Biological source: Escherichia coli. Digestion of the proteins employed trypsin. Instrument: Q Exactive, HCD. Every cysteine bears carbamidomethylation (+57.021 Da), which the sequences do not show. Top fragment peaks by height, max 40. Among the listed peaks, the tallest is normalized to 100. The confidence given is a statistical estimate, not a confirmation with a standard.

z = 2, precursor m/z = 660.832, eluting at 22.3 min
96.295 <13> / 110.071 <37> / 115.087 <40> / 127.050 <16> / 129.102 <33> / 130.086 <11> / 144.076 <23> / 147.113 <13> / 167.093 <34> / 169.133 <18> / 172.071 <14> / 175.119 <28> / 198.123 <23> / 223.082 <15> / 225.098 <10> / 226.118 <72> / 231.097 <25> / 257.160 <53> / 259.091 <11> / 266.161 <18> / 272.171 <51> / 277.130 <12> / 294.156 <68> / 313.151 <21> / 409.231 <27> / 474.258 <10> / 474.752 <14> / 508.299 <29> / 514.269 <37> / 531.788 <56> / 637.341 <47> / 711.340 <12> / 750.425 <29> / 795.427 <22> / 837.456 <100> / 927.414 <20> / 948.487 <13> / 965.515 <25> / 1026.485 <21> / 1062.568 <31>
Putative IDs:
  EEPQSIEVHPR - very strong
Share of listed intensity explained: 56%; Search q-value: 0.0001; Order not fixed by the main ion series: none
Ions assigned: 110.07: imm. H | 175.12: y1 | 198.12: int(PQ-CO) | 226.12: int(PQ) | 231.10: a2 | 259.09: b2 | 272.17: y2 | 313.15: int(PQS) | 409.23: y3 | 474.26: y8-H2O 2+ | 474.75: y8-NH3 2+ | 508.30: y4 | 531.79: y9 2+ | 637.34: y5 | 750.43: y6 | 837.46: y7 | 948.49: y8-NH3 | 965.52: y8 | 1062.57: y9